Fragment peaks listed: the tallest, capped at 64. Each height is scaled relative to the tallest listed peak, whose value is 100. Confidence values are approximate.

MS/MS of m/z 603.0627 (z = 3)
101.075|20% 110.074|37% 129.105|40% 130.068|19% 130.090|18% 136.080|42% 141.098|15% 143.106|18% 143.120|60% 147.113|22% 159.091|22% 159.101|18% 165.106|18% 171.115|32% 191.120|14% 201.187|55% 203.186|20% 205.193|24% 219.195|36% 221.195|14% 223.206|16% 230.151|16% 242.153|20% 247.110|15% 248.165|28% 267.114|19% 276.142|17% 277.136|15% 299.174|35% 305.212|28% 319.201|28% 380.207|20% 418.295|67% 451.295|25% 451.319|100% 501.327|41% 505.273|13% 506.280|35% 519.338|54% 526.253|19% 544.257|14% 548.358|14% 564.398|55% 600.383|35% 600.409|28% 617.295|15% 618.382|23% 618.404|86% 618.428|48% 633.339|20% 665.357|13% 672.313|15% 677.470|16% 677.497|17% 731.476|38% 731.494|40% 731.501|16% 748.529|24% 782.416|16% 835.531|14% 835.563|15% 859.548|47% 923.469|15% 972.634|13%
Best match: (itraq8)-ITVLQLSALLK(itraq8) [confident]
Precursor mass error: -7.8 ppm; Share of listed intensity explained: 34%; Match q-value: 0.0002; Protein: UBR-type domain-containing protein (UBR4, A0ABI7ZK53); Species: Felis catus; Observed mass: 1806.166 Da; Residues the ladder does not order: none
Peak labels: 305.212: cleaved tag | 418.295: b1 | 451.319: y1 | 501.327: b2-H2O | 519.338: b2 | 564.398: y2 | 600.409: b3-H2O | 618.404: b3 | 677.497: y3 | 731.494: b4 | 748.529: y4 | 835.563: y5 | 859.548: b5 | 972.634: b6

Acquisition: Sampled organism(s): Felis catus. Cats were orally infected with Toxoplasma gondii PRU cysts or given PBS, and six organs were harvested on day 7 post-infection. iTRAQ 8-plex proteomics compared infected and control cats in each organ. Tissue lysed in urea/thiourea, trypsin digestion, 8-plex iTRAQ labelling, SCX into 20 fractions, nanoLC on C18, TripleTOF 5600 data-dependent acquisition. The protease used was trypsin. Instrument = TripleTOF 5600.